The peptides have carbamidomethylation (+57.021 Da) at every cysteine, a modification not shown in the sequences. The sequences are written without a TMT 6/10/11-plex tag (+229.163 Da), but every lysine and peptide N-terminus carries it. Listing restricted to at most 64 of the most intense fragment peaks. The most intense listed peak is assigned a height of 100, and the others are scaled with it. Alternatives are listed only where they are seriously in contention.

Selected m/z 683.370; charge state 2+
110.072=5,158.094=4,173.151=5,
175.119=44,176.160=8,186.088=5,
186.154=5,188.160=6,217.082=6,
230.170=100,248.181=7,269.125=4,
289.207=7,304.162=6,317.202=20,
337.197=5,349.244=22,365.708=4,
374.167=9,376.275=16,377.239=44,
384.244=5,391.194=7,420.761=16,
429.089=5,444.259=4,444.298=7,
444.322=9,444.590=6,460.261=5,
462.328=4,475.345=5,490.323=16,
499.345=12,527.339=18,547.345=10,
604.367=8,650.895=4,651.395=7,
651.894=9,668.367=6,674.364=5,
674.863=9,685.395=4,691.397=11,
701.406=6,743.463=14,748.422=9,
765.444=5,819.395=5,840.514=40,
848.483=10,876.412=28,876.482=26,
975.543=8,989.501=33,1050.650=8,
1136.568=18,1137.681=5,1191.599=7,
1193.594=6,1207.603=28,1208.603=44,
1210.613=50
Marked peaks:
175.119,y1
304.162,y2
391.194,y3
819.395,y8
876.412,y9
989.501,y10
377.239,b1
490.323,b2
547.345,b3
604.367,b4
691.397,b5
748.422,b6
876.482,b7
975.543,b8
158.094,y1-NH3
374.167,y3-NH3
349.244,a1
462.328,a2
848.483,a7
674.364,prec-H2O 2+
674.863,prec-NH3 2+
230.170,cleaved tag
Interpretation: FIGGSGQVSER
Conf.: confident
Chemical formula: C56[13C]4H97N16[15N]O19
Theoretical neutral mass: 1364.7251 Da
Taxon: Rattus norvegicus

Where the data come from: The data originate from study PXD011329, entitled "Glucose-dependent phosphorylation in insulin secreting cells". The sample was obtained from Rattus norvegicus. The sample: strain: INS-1E; material: cell lysate; medium: Krebs-Ringer bicarbonate HEPES buffer; multiplexed conditions: high glucose 16.7 mM and low glucose 2.5 mM at 5, 30 and 60 min. Cleavage enzyme: trypsin. Acquisition was done on LTQ Orbitrap Elite.